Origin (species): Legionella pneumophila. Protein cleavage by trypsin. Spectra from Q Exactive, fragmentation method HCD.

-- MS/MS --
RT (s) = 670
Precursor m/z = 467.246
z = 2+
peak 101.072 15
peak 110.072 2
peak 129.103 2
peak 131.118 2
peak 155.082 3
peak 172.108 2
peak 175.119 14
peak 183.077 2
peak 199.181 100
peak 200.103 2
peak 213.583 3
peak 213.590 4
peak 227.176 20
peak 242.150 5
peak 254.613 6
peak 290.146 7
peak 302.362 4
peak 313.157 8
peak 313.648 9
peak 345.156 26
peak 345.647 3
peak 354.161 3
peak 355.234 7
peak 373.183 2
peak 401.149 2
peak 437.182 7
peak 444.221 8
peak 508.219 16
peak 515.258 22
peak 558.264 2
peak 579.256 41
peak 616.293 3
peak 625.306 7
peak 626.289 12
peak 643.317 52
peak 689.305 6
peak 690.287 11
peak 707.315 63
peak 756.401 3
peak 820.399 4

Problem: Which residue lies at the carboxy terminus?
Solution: Arginine (R).

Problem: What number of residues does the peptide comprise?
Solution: It has 8 residues.

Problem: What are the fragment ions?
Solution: y1 (175.119); y2 (290.146); y3 (437.182); y4 (508.219); y4++ (254.613); y5 (579.256); y6 (707.315); y6++ (354.161); y7 (820.399); b2 (227.176); b3 (355.234); y3-CH4SO (373.183); y4-CH4SO (444.221); y5-CH4SO (515.258); y6-CH4SO (643.317); y6-H2O (689.305); y6-NH3 (690.287); y6-H2O++ (345.156); y6-NH3++ (345.647); y7-CH4SO (756.401); a2 (199.181); internal-QA-CO (172.108); internal-QA (200.103); internal-IQ (242.150); immonium Q (101.072)

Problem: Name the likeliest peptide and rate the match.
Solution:
- LIQAAM(ox)DR (0.99)

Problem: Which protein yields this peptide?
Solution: enoyl-CoA hydratase (JBJ86_02880, A0AAN5PHH2), residues 363 to 370 (shared; other genes: 5).

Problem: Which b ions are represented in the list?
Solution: b2 and b3.

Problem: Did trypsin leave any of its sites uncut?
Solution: It has none.